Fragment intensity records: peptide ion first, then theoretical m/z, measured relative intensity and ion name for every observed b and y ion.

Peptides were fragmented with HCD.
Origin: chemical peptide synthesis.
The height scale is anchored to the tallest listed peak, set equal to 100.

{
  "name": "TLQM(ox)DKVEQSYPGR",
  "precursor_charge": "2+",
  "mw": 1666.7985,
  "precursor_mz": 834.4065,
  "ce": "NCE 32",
  "MZ": [836.390,329.193,935.458,718.840,707.347,1063.553,579.289,1178.580,727.341,663.311,215.139,343.198,492.257,832.423,783.883,1325.615,175.119,532.280,232.140,605.260],
  "intensity": [100,81,73,58,42,42,35,35,31,27,23,23,23,19,15,15,12,8,4,4],
  "ion": ["y7","y3","y8","b12++","y6","y9","y5","y10","y12++","y11++","b2","b3","y4","b7","y13++","y11","y1","y9++","y2","b5"]
}

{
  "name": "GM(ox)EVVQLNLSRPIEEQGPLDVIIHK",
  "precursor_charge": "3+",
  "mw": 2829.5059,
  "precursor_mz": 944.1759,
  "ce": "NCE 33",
  "MZ": [334.107,205.064,284.172,1199.676,433.175,1000.513,1150.142,1086.113,1029.571,1313.732,397.256,916.007,147.113,609.408,991.594,1249.210,510.340,972.549,532.244,934.572,773.386,1587.874,660.302,1243.646,872.491,724.435,560.330],
  "intensity": [100,78,71,71,64,64,56,54,42,40,31,26,25,19,19,17,17,15,13,9,8,8,8,7,6,5,5],
  "ion": ["b3","b2","y2","y21++","b4","b9","y20++","y19++","y18++","y23++","y3","y16++","y1","y5","y9","y22++","y4","y17++","b5","y8","b7","y14","b6","b11","y15++","y6","y10++"]
}

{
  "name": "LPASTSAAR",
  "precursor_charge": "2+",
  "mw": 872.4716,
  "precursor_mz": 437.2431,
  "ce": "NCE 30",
  "MZ": [380.701,663.342,592.305,760.395,505.273,211.144,404.225,175.119,282.181,317.193,246.156,369.213],
  "intensity": [100,77,57,25,13,11,9,3,3,2,1,1],
  "ion": ["y8++","y7","y6","y8","y5","b2","y4","y1","b3","y3","y2","b4"]
}

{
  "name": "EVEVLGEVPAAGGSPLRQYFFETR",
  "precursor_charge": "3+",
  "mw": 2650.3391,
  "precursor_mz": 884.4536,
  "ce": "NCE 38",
  "MZ": [276.167,229.118,358.161,898.958,1041.524,175.119,948.492,1098.066,990.468,457.229,1013.013,1147.600,862.409,552.278,678.857,699.346,405.209,814.913,779.394,850.431,1212.121,627.335,722.373,1295.648,750.883,756.377,1392.701],
  "intensity": [100,96,83,79,74,46,41,35,15,14,11,11,10,9,8,8,7,7,6,5,5,3,3,3,2,2,2],
  "ion": ["y2","b2","b3","y16++","y19++","y1","y17++","y20++","y7","b4","y18++","y21++","y6","y4","y10++","y5","y3","y14++","y13++","y15++","y22++","b6","y11++","b14","y12++","b7","b15"]
}

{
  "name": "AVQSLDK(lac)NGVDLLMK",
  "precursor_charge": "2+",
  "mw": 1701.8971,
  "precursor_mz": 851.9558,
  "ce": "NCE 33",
  "MZ": [1204.624,1404.740,889.481,775.438,1089.597,278.153,619.348,147.113,171.113,504.321,299.171,391.237,1317.708,386.203,718.417,1532.799,499.287,614.314,928.473,600.299,1199.590,545.302],
  "intensity": [100,85,74,65,57,56,53,52,51,48,45,36,36,30,10,10,6,6,5,4,4,3],
  "ion": ["y10","y12","y8","y7","y9","y2","y5","y1","b2","y4","b3","y3","y11","b4","y6","y13","b5","b6","b8","b11++","b11","y9++"]
}